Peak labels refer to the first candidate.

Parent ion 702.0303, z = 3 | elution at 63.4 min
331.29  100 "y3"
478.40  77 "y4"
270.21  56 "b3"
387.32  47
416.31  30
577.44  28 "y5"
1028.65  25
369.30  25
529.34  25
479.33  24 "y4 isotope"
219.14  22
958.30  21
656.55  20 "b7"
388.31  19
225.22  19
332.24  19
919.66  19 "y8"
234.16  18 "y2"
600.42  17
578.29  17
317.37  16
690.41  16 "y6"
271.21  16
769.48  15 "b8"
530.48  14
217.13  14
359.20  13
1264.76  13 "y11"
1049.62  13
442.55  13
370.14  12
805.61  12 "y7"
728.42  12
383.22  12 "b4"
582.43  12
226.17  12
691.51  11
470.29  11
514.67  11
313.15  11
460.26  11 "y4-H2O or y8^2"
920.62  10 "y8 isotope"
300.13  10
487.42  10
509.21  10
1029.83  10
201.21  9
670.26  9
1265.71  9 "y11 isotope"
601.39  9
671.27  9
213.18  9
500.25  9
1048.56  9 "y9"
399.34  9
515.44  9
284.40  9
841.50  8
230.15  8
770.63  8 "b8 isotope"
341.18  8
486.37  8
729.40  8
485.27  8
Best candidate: AVVLGESLASEENDLVFPSK (very strong)
PTMs: none
Elemental formula: C93H150N22O33
Theoretical neutral mass: 2103.0736 Da
Bond coverage: 13 of 19
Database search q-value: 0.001
Measured neutral mass: 2103.069 Da
Termini: one end was not made by the enzyme
Order taken from the database: A1-V3, G5-S7, S10-E11, S19-K20

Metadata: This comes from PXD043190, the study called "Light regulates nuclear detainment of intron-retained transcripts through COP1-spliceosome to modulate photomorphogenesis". Source species: Arabidopsis thaliana. Enzyme used for proteolysis: trypsin. Peptides were fragmented with HCD and the spectra were recorded on Orbitrap Fusion. MS2 resolution: low (0.5 m/z tolerance).